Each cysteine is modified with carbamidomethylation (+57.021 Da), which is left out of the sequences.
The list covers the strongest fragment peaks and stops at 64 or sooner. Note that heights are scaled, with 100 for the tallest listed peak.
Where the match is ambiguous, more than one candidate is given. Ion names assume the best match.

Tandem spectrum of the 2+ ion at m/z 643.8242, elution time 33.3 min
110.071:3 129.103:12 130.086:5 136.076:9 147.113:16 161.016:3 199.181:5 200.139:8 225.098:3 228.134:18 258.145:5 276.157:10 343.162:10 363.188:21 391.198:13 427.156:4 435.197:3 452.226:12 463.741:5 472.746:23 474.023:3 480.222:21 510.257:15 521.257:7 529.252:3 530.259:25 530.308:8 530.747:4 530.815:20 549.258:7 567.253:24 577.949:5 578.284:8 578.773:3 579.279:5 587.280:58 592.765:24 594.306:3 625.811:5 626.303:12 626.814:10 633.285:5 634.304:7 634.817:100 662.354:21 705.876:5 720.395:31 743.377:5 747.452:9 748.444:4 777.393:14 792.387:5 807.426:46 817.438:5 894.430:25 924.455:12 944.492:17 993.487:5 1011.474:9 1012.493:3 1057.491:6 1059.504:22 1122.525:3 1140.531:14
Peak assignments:
147.113 y1 +K
276.157 y2 +E
363.188 y3 +S
510.257 y4 +F
720.395 y6 +PI
807.426 y7 +S
944.492 y8 +H
472.746 y8²⁺
1059.504 y9 +D
530.259 y9²⁺
587.280 y10²⁺ +N
228.134 b2 +IN
343.162 b3 +D
480.222 b4 +H
567.253 b5 +S
777.393 b7 +PI
924.455 b8 +F
1140.531 b10 +SE
129.103 y1-H2O
130.086 y1-NH3
258.145 y2-H2O
463.741 y8-H2O²⁺
521.257 y9-H2O²⁺
578.773 y10-NH3²⁺
993.487 b9-H2O
1122.525 b10-H2O
200.139 a2
452.226 a4
634.817 p-H2O²⁺
225.098 HS internal
110.071 H immonium
Candidate peptides:
1. INDHSPIFSEK [99%]
Modifications: none | Monoisotopic mass: 1285.6303 Da | Mass error: +2.8 ppm | Backbone bonds with an ion: 9 of 10 | Source protein: Protocadherin beta-11 (PCDHB11, Q9Y5F2) | Location: 126-136 | Protein's organism: Homo sapiens | Measured neutral mass: 1285.634 Da | Stretches of unproven order: P6-I7

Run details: Sample organism: Homo sapiens. Fragmentation: HCD.